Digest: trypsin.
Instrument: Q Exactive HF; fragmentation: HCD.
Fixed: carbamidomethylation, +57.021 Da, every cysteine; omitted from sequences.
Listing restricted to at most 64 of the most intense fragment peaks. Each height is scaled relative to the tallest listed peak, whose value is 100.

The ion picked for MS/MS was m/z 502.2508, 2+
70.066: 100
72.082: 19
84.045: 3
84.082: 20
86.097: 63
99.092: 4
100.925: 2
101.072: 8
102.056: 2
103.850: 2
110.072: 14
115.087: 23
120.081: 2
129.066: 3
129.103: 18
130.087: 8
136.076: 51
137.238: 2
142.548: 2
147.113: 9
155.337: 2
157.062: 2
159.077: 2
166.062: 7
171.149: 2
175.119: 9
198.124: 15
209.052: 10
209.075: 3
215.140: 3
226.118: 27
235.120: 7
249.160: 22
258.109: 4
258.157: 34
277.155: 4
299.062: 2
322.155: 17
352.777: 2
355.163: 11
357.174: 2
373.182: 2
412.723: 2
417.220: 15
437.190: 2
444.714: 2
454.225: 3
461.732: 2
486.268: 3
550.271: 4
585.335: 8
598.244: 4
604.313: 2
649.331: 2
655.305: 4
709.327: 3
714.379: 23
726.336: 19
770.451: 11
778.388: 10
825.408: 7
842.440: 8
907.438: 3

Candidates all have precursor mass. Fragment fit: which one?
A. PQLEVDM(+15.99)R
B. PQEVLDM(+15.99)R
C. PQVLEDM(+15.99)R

Answer: B

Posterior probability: 95%
Fragment matches: P immonium (70.066); V immonium (72.082); E-H2O immonium (84.045); L/I immonium (86.097); Q immonium (101.072); E immonium (102.056); y1 (175.119); a2 (198.124); b2 (226.118); int(QE) (258.109); y2-CH4SO (258.157); y2 (322.155); b3 (355.163); y3-CH4SO (373.182); y7-H2O^2 (444.714); b4 (454.225); y4-CH4SO (486.268); y4 (550.271); y5-CH4SO (585.335); y5 (649.331); y6-CH4SO (714.379); y6 (778.388); y7-CH4SO (842.440)